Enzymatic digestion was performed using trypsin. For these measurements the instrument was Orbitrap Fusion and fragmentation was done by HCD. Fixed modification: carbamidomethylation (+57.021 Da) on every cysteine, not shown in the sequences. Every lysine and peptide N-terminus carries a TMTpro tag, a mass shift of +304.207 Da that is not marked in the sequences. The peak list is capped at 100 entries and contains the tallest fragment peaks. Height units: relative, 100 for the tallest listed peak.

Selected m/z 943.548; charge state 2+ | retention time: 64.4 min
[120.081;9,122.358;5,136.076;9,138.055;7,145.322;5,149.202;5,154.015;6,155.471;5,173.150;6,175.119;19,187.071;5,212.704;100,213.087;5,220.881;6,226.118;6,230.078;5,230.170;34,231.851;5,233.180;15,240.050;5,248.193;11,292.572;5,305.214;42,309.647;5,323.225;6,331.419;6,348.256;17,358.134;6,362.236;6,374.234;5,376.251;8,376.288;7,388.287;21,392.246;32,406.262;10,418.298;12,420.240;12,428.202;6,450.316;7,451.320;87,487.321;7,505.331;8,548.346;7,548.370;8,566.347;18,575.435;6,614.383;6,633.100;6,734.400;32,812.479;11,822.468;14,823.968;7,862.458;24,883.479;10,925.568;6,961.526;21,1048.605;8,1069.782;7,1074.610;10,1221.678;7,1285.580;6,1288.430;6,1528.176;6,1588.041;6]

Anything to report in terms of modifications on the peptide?
No modifications to list.

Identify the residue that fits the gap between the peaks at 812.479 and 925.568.
The two peaks differ by 113.089; this matches leucine or isoleucine (L/I), residue mass 113.084.

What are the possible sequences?
SINDQVLFVDK [0.99]

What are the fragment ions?
mz,ion
120.081,imm. F
305.214,cleaved tag
358.134,internal NDQ
392.246,b1
451.320,y1
487.321,b2-H2O
505.331,b2
566.347,y2
734.400,b4
812.479,y4
862.458,b5
925.568,y5
961.526,b6
1074.610,b7
1221.678,b8

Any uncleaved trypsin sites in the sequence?
There are none.

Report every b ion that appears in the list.
b1, b2, b4, b5, b6, b7 and b8.

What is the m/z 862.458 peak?
Peak at m/z 862.458, assigned b5: the first 5 residues (SINDQ), charge 1+.